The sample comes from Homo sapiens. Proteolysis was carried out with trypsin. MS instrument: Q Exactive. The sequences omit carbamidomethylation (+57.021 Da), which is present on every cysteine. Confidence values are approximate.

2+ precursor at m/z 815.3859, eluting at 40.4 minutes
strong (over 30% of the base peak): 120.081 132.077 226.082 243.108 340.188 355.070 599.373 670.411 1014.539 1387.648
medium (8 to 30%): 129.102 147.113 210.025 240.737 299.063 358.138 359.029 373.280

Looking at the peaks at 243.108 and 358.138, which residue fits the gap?
Between the peaks lies a gap of 115.030, matching aspartate (D), for which the residue mass is 115.027.

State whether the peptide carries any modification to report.
No.

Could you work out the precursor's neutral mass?
It comes to 1628.757 Da, via (m/z − 1.00728) × 2.

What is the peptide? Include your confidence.
NQDEESQEAPELLK (very strong)

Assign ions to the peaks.
129.102 is y1-H2O, 147.113 is y1, 226.082 is b2-NH3, 243.108 is b2, 340.188 is PEL internal, 358.138 is b3, 373.280 is y3, 599.373 is y5, 670.411 is y6, 1014.539 is y9, 1387.648 is y12